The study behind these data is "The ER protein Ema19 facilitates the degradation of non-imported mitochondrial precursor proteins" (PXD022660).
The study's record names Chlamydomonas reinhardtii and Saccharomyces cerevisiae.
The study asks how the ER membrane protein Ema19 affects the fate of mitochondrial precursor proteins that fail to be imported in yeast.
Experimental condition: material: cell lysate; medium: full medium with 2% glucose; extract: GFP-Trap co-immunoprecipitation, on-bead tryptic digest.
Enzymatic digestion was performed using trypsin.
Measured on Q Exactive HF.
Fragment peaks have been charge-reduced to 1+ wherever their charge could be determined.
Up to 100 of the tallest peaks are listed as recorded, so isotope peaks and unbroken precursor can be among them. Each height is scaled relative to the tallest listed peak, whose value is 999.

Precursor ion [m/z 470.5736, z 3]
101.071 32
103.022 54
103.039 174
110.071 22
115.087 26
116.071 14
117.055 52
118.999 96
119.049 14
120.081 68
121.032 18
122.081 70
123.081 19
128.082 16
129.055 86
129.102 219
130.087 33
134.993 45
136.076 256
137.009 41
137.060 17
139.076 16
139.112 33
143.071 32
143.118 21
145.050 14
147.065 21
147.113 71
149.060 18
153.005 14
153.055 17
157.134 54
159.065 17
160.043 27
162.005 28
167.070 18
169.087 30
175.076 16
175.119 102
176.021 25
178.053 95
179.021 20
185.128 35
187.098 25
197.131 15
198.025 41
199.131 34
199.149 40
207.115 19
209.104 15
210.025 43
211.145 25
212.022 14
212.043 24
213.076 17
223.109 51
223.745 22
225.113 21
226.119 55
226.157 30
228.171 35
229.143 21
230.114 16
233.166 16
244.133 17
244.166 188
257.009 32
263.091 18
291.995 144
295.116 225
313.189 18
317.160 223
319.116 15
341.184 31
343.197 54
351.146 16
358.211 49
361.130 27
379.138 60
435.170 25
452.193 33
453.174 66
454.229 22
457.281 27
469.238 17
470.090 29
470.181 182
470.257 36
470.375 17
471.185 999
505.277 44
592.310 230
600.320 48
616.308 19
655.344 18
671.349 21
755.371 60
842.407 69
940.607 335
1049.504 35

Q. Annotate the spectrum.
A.
| m/z | ion |
|---|---|
| 101.071 | imm(Q) |
| 120.081 | imm(F) |
| 129.102 | y_1-H2O |
| 130.087 | y_1-NH3 |
| 136.076 | imm(Y) |
| 147.113 | y_1 |
| 211.145 | b_2-NH3 |
| 226.157 | y_2-H2O |
| 228.171 | b_2 |
| 244.166 | y_2 |
| 341.184 | y_3-NH3 |
| 343.197 | b_3 |
| 358.211 | y_3 |
| 469.238 | internal-KDPQ |
| 505.277 | y_4 |
| 592.310 | y_5 |
| 655.344 | b_6 |
| 755.371 | y_6 |
| 842.407 | y_7 |
| 1049.504 | y_9-H2O |

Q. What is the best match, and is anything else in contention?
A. VKDPQSYSFNPK (prob. 99%)

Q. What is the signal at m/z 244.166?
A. The signal at m/z 244.166 is annotated y_2: the last 2 residues (PK), charge 1+.

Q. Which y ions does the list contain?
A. y1, y2, y3, y4, y5, y6 and y7.

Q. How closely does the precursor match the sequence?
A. The computed m/z is 470.5735; the error is therefore +0.2 ppm.

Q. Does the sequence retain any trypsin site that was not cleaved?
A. missed=1; after K2.